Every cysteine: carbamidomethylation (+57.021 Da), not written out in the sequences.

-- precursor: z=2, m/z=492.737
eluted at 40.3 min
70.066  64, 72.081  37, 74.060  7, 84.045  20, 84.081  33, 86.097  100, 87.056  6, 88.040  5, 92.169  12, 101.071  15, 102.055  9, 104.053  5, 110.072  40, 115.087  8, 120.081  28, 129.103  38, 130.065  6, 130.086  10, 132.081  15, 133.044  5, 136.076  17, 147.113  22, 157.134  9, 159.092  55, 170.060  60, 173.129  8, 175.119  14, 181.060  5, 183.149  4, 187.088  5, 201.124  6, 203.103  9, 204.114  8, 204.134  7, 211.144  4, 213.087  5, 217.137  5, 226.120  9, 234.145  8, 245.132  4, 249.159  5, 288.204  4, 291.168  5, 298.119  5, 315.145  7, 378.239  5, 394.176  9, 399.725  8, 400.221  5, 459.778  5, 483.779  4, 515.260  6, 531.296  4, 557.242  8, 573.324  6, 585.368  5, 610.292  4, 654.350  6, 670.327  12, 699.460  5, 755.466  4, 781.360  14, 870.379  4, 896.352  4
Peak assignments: y1 +K at 147.113; y2 +S at 234.145; y3 +C at 394.176; y4 +Y at 557.242; y5 +I at 670.327; b2 +WQ at 315.145; y1-H2O at 129.103; y1-NH3 at 130.086; y6-NH3 at 781.360; b2-NH3 at 298.119; immonium Q-NH3 at 84.045; immonium K-NH3 at 84.081; immonium L/I at 86.097; immonium Q at 101.071; immonium C(cam) at 133.044; immonium Y at 136.076; immonium W at 159.092
Plausible peptides:
* WQIYCSK (confidence 0.99)
Monoisotopic mass: 983.4535 Da; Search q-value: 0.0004; Neutral mass: 983.459 Da

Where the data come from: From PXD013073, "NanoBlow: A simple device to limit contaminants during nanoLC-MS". Species sampled: Mus musculus. Sample conditions: material: brain tryptic digest; dose: 100 ng peptide injected. Peptides were generated by digestion with trypsin. Spectra were acquired by HCD fragmentation; the instrument was Q Exactive.